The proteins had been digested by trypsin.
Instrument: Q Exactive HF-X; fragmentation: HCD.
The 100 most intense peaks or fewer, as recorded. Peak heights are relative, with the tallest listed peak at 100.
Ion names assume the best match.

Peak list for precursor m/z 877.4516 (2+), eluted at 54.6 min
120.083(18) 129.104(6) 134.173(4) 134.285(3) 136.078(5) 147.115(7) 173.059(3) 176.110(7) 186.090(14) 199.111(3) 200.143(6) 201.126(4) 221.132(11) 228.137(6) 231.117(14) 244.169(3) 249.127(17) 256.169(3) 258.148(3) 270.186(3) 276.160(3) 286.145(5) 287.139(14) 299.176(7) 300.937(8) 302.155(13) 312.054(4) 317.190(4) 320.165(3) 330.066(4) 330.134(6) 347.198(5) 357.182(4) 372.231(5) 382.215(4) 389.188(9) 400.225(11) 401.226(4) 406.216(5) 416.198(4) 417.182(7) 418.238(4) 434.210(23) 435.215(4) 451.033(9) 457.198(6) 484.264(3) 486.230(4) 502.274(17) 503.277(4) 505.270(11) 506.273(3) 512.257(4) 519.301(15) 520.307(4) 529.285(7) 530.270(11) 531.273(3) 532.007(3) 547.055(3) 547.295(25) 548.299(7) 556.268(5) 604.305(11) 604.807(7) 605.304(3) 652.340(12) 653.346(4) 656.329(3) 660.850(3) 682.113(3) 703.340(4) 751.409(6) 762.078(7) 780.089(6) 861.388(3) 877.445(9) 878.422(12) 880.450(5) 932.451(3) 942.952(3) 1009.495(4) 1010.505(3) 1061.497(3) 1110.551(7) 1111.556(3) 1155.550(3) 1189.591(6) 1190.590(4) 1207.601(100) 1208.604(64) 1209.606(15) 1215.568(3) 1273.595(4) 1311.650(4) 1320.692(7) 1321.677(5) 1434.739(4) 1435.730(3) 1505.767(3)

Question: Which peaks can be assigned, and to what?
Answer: 120.083 F immonium; 129.104 y1-H2O; 147.115 y1; 186.090 AN internal; 199.111 PT internal; 200.143 NL-CO internal; 221.132 a2; 228.137 NL internal; 231.117 b2-H2O; 249.127 b2; 258.148 y2-H2O; 276.160 y2; 287.139 TAN internal; 299.176 ANL internal; 302.155 b3-H2O; 320.165 b3; 347.198 y3; 400.225 y4-H2O; 401.226 y4-H2O M+1; 406.216 a4; 416.198 b4-H2O; 417.182 b4-NH3; 418.238 y4; 434.210 b4; 435.215 b4 M+1; 457.198 PTEE internal; 505.270 y5; 506.273 y5 M+1; 519.301 a5; 520.307 a5 M+1; 529.285 b5-H2O; 530.270 b5-NH3; 531.273 b5-NH3 M+1; 547.295 b5; 548.299 b5 M+1; 556.268 PTEEV internal; 604.305 y11 2+; 604.807 y11 2+ M+1; 605.304 y11 2+ M+2; 652.340 y6; 653.346 y6 M+1; 660.850 y12 2+; 703.340 PTEEVF internal; 751.409 y7; 877.445 prec 2+; 880.450 y8; 1009.495 y9; 1010.505 y9 M+1; 1110.551 y10; 1111.556 y10 M+1; 1189.591 y11-H2O; 1190.590 y11-H2O M+1; 1207.601 y11; 1208.604 y11 M+1; 1209.606 y11 M+2; 1320.692 y12; 1434.739 y13; 1435.730 y13 M+1; 1505.767 y14

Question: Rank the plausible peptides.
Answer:
#1 FTANLPTEEVFSAAEK (confidence 0.99)

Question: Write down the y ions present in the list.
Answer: y1, y2, y3, y4, y5, y6, y7, y8, y9, y10, y11, y12, y13 and y14.

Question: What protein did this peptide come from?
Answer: Aminopeptidase (ampS, A0A2X0QC18, Brochothrix thermosphacta), residues 242 to 257; number of other genes with the same peptide: 1.